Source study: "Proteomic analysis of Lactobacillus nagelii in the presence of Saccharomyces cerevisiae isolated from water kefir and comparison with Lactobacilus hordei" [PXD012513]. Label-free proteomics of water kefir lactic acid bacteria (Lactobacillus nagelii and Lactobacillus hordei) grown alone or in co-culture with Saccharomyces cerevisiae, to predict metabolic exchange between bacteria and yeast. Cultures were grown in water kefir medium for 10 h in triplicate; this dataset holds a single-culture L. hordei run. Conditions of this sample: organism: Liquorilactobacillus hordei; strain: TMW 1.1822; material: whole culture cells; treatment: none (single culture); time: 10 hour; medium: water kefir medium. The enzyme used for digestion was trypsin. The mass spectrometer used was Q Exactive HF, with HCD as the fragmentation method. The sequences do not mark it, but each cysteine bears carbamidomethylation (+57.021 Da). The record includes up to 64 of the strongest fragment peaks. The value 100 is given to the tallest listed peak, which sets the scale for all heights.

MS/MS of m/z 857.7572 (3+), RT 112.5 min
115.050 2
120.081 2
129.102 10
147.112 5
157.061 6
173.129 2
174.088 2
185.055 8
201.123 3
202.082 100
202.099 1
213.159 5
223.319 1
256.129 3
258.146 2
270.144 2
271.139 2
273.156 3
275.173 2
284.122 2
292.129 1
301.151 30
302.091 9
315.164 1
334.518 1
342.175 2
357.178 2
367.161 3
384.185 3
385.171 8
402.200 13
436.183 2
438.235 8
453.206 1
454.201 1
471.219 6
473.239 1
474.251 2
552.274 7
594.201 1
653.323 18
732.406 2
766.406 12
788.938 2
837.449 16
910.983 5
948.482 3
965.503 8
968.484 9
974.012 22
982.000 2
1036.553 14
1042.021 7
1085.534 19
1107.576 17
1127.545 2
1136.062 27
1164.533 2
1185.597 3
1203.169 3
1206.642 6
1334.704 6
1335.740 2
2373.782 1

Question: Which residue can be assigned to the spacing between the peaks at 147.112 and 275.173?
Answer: The spacing of 128.061 matches glutamine (Q), whose residue mass is 128.059.

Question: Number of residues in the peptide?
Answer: Residue count: 23.

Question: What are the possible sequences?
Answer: SNVTSFDEDLEKVAAQAITNYQK
P(correct): 99%

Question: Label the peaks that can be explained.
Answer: 120.081 imm F, 129.102 y1-H2O, 147.112 y1, 173.129 int(VT-CO), 174.088 a2, 185.055 b2-NH3, 201.123 int(VT), 202.082 b2, 258.146 y2-NH3, 271.139 int(AAQ), 273.156 a3, 275.173 y2, 284.122 b3-NH3, 292.129 int(YQ), 301.151 b3, 315.164 int(NVT), 342.175 int(AAQA), 384.185 b4-H2O, 385.171 b4-NH3, 402.200 b4, 438.235 y3, 471.219 b5-H2O, 474.251 y8-H2O^2+, 552.274 y4, 653.323 y5, 732.406 y13^2+, 766.406 y6, 788.938 y14^2+, 837.449 y7, 910.983 y16^2+, 948.482 y8-NH3, 965.503 y8, 968.484 y17^2+, 1036.553 y9, 1042.021 y18^2+, 1085.534 y19^2+, 1107.576 y10, 1127.545 y20-NH3^2+, 1136.062 y20^2+, 1185.597 y21^2+, 1206.642 y11

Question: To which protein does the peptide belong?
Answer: Methionine--tRNA ligase (metG, A0A3Q8C8S7, Liquorilactobacillus hordei), residues 389 to 411.